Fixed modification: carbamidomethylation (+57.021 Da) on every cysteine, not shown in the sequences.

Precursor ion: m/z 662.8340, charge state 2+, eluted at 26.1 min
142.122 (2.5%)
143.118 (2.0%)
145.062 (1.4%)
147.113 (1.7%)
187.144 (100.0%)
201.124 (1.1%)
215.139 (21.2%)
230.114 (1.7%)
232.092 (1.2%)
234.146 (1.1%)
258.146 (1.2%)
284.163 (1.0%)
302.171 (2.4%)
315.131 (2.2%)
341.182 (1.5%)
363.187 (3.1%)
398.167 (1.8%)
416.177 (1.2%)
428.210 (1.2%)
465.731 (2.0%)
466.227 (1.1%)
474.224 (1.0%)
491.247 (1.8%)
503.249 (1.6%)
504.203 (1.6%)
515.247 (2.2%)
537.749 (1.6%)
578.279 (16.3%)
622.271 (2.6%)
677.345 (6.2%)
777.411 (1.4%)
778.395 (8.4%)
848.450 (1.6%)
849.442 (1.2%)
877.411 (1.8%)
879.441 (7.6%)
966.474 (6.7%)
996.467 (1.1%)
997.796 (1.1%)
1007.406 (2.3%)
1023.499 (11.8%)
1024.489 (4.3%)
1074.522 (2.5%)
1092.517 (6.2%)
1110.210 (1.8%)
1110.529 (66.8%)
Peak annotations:
  145.062 SG internal
  147.113 y1
  187.144 a2
  201.124 IS internal
  215.139 b2
  232.092 SGS internal
  258.146 y2-18
  284.163 b3-18
  302.171 b3
  341.182 b4-18
  363.187 y3
  428.210 b5-18
  474.224 y4-17
  491.247 y4
  503.249 y10-18^2
  578.279 y5
  677.345 y6
  778.395 y7
  879.441 y8
  966.474 y9
  1023.499 y10
  1092.517 y11-18
  1110.529 y11
Matches:
1) TISGSTTVSQSEK	99%
Mods: none | Molecular formula: C53H93N15O24 | Precursor error: +1.3 ppm | Intensity explained: 86% | Bonds covered: 10 of 12 | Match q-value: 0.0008 | Source protein: CAHS8 (RvY_03957-1, A0A1D1UQN2) | Protein positions: 204-216 | Residues the ladder does not order: T1-I2, S11-E12

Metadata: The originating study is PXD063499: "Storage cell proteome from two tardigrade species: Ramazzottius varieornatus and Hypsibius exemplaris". Species in the dataset: Ramazzottius varieornatus and Hypsibius exemplaris. Recorded for this sample: material: storage cells; treatment: starved 48 h. The proteins had been digested by trypsin. How were the spectra acquired? On Orbitrap Exploris 480, using HCD.